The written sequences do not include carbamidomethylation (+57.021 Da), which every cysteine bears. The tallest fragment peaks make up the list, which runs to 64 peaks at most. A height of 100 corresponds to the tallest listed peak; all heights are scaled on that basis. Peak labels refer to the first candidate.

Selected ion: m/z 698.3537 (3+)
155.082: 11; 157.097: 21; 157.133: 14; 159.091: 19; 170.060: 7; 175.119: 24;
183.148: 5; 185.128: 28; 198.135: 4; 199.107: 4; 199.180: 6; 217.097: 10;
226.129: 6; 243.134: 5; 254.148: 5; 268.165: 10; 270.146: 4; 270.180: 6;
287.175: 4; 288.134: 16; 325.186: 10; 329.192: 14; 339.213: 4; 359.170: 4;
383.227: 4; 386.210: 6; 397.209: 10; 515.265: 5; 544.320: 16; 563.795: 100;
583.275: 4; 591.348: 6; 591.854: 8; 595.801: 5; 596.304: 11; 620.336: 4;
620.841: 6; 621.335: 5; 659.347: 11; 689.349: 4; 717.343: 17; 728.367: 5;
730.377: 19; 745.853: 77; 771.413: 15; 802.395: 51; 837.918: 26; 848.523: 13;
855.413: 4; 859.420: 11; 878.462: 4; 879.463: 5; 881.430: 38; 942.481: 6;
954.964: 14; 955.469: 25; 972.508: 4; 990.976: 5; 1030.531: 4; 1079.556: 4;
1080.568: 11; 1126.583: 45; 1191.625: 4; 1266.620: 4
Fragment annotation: y1 = 175.12, y4++ = 287.18, y10++ = 595.80, y13++ = 717.34, y14++ = 745.85, y15++ = 802.40, y16++ = 837.92, y17++ = 881.43, y18++ = 954.96, b2 = 185.13, a2 = 157.13, y18++ 13C = 955.47
ID: LAFSALGGGECGESLAELRR, strong, 90%
Mods: only the fixed ones
Precursor error: +1.0 ppm
Explained intensity: 37%
Protein match: Microtubule cross-linking factor 2 (MTCL2, O94964)
Residues: 495-514
Species: Homo sapiens
Stretches of unproven order: L1-A2, G8-E10, C11-A16, E17-R19

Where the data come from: The sample derives from Homo sapiens. Sample details: material: cultured cells; fraction: HILIC fraction 10. The proteins underwent trypsin digestion. Ion dissociation was performed by HCD.